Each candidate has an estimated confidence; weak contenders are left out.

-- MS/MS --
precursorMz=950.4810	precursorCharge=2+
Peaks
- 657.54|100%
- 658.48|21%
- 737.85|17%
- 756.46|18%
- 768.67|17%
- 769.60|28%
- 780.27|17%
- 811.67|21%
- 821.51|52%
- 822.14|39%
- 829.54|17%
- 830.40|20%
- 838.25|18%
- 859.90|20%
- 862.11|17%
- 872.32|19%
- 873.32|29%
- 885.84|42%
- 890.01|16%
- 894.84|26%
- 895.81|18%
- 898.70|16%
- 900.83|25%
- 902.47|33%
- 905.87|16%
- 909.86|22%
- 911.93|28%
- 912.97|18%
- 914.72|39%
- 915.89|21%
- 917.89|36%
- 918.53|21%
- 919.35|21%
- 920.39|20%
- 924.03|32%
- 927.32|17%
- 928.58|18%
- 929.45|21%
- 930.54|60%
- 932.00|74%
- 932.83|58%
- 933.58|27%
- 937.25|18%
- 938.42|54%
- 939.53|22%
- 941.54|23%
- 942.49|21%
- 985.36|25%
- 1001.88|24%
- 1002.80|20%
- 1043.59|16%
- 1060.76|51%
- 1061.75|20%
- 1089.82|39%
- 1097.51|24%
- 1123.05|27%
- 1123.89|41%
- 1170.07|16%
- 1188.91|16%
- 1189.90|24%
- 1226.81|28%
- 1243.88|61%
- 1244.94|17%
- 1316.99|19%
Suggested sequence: NGSPEVQVFDAVPAGGISR (very likely, 90%)
Mods: none
Formula: C82H130N24O28
Calculated monoisotopic mass: 1898.9486 Da
Precursor error: -0.6 ppm
Explained intensity: 22%
Bond coverage: 6 of 18
Observed mass: 1898.947 Da
Residues the ladder does not order: N1-S3, P4-V6, F9-A11, P13-R19
Peak labels: y7 (657.54), y7 iso1 (658.48), y8 (756.46), b8 (811.67), y16 2+ (821.51), y11 (1089.82), y12 (1188.91), b12-NH3 (1226.81), b12 (1243.88), b12 iso1 (1244.94), y13 (1316.99)

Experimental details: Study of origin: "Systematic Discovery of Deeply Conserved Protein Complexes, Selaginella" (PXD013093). Sample source (organism): Selaginella moellendorffii. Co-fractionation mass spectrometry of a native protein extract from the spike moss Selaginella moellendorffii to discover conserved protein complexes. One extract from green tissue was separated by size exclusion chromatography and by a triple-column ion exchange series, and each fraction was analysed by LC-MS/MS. The sample: run type: fraction series; material: green tissue; extract: native protein extract, size exclusion chromatography; fraction: SEC fraction 04. Protein cleavage by trypsin. Instrument: Orbitrap Fusion Lumos. Expect fragment mass errors of up to 0.5 m/z.